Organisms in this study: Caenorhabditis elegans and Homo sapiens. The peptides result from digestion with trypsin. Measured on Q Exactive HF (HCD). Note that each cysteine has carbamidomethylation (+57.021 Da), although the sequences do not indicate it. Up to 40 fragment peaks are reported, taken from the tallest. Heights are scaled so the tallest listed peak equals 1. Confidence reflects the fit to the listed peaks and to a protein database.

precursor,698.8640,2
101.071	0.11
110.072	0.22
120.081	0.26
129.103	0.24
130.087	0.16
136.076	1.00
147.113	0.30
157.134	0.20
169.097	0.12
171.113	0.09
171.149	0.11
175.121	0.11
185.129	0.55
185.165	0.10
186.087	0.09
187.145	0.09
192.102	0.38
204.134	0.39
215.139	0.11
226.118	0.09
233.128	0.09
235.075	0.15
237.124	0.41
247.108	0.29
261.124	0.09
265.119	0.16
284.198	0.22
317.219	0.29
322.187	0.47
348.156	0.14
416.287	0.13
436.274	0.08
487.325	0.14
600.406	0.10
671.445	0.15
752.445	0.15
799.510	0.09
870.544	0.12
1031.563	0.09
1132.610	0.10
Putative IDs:
#1 YTTCAQ[Deamidated]ALAVIGK (70%)
#2 YTTCAQALAVIGK selected as M+1 (5%)
Measured neutral mass: 1395.713 Da
Annotation, assuming the first: y1-H2O 129.103; y1-NH3 130.087; imm(Y) 136.076; y1 147.113; internal AL-CO 157.134; internal AV 171.113; internal AL 185.129; y2 204.134; a2 237.124; b2-H2O 247.108; b2 265.119; internal LAV 284.198; y3 317.219; b3-H2O 348.156; y4 416.287; y5 487.325; y6 600.406; y7 671.445; y10 1031.563; y11 1132.610